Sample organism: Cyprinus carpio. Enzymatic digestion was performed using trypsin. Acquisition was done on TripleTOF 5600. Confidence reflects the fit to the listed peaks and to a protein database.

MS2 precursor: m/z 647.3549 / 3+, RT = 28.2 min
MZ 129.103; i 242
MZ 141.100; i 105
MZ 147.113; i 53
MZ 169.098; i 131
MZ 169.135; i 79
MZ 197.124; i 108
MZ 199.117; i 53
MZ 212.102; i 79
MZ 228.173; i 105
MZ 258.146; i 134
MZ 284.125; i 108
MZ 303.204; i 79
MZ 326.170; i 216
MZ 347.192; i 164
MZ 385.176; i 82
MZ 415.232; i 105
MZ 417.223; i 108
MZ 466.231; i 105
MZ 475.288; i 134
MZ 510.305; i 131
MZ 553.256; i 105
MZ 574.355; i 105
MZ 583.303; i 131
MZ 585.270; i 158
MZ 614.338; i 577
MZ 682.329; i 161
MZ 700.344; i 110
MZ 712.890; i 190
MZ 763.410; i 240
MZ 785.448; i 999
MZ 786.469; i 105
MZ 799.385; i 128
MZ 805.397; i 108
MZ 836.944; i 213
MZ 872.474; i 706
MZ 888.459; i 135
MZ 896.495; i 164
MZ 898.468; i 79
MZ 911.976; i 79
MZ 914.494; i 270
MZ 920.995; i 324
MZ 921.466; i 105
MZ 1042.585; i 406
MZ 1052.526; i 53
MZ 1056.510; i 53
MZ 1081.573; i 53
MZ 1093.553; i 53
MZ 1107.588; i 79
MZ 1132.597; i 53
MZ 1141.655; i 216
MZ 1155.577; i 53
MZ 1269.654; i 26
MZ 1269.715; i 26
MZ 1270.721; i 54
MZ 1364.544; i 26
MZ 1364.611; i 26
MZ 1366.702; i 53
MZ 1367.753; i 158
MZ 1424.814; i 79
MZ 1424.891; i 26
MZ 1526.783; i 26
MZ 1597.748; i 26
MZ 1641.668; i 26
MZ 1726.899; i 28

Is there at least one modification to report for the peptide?
No, there is none to report.

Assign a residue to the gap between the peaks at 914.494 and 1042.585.
With a residue mass of 128.095, lysine (K) matches the gap of 128.091.

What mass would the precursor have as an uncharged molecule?
A neutral mass of 1939.043 Da follows from (m/z − 1.00728) × 3.

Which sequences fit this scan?
#1 VPAFTGPEVKEPNVKAEK (confidence 99%)

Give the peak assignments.
785.448 is y7 | 872.474 is y16^2 | 1042.585 is y9 | 920.995 is y17^2 | 914.494 is y8 | 129.103 is y1-H2O | 763.410 is y14^2 | 326.170 is int PEV | 1141.655 is y10 | 836.944 is y15^2 | 712.890 is y13^2 | 347.192 is y3 | 896.495 is y8-H2O | 1367.753 is y12 | 888.459 is b17-H2O^2 | 258.146 is y2-H2O | 475.288 is y4 | 169.098 is int PA | 510.305 is int PNVKA | 799.385 is b8 | 284.125 is int GPE | 415.232 is b4 | 574.355 is y5 | 169.135 is a2 | 212.102 is int PN | 898.468 is b9 | 911.976 is y17-H2O^2 | 147.113 is y1 | 1366.702 is b13 | 1726.899 is y16-NH3

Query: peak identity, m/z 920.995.
m/z 920.995: y17^2, the last 17 residues (PAFTGPEVKEPNVKAEK), charge 2+.